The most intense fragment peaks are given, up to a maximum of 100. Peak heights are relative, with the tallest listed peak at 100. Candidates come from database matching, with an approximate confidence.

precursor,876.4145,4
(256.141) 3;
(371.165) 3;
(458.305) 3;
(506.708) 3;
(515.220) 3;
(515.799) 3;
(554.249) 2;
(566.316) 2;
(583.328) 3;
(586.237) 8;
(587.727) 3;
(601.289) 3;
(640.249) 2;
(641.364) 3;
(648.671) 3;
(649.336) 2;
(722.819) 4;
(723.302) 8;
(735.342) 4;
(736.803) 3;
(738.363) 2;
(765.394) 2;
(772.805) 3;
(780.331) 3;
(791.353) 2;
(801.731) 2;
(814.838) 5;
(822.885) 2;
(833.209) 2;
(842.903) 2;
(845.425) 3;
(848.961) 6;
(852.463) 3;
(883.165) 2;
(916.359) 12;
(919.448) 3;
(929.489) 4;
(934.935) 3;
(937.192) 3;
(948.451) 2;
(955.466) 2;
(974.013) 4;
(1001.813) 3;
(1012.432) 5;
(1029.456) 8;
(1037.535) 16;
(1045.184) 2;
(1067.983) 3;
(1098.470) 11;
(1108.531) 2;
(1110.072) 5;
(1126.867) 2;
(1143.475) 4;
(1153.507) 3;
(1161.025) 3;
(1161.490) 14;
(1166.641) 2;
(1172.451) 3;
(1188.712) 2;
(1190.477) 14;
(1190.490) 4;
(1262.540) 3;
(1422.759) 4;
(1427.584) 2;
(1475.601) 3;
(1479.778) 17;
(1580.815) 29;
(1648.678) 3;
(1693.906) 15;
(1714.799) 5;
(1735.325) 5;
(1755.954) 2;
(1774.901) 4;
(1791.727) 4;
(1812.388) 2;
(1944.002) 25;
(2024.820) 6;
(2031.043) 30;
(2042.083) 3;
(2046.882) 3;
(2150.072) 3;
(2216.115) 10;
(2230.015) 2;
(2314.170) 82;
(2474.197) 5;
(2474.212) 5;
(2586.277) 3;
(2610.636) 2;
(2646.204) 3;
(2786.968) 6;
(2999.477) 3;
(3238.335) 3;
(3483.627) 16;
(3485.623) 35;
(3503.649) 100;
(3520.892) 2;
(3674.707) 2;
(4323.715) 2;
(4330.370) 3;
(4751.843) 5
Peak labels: 458.305 [y4]; 1037.535 [y9]; 583.328 [y10^2+ +K]; 1422.759 [y12 +AW]; 1479.778 [y13 +G]; 1580.815 [y14 +T]; 1693.906 [y15 +L]; 1944.002 [y17 +SY]; 648.671 [y17^3+]; 2031.043 [y18 +S]; 2314.170 [y20 +PW]; 2474.197 [y21 +C(cam)]; 640.249 [b5]; 916.359 [b7 +FE]; 1029.456 [b8 +I]; 515.220 [b8^2+]; 736.803 [b11^2+ +C(cam)PW]; 780.331 [b12^2+ +S]; 1012.432 [b16^2+]; 506.708 [b8-17^2+]; 1172.451 [b9-17]; 586.237 [b9-18^2+]; 814.838 [b13-18^2+]; 1791.727 [b14-18]
Best hit: QENMHFEIC(cam)PWSSYLTGAWKPDTEHAVIR
Confidence in the match: probable
Chemical formula: C157H228N42O46S2
Calculated monoisotopic mass: 3501.6234 Da
Matched intensity: 41%
Organism: Homo sapiens
Stretches of unproven order: Q1-H5, F6-E7, P10-W11, S13-Y14, A18-W19, P21-H25, A26-R29

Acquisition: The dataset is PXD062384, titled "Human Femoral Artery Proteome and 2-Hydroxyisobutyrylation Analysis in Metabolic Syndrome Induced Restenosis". The sample analysed here came from Homo sapiens. For digestion, trypsin was used. MS/MS acquired on timsTOF Pro. Multiply charged fragments may be listed at their singly charged m/z, since the data were charge-deconvoluted.